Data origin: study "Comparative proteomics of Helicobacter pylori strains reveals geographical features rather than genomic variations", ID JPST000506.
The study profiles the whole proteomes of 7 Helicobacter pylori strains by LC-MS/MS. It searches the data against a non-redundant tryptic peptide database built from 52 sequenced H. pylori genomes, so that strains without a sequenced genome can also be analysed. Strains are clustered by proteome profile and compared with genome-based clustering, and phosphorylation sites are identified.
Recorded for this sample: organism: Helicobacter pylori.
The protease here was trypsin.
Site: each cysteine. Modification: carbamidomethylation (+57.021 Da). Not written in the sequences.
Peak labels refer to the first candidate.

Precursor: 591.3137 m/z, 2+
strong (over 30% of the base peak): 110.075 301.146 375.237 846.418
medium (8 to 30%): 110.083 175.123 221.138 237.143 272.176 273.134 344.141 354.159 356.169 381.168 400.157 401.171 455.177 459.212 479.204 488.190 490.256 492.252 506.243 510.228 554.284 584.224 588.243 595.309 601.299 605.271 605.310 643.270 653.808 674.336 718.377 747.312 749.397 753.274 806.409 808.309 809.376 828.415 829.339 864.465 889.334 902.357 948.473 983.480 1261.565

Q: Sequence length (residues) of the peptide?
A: Peptide length = 10 residues.

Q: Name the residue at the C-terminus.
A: Arginine, R.

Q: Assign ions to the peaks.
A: y_3 (375.237), y_4 (490.256), y_6 (718.377), y_7 (846.418), y_8 (983.480), y_8++ (492.252), y_7-H2O (828.415)

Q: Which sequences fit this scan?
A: VVHQLDDVTR
Match confidence: confident

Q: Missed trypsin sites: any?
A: None were missed.

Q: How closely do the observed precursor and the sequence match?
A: Against the calculated m/z of 591.3173, the error is -6.1 ppm.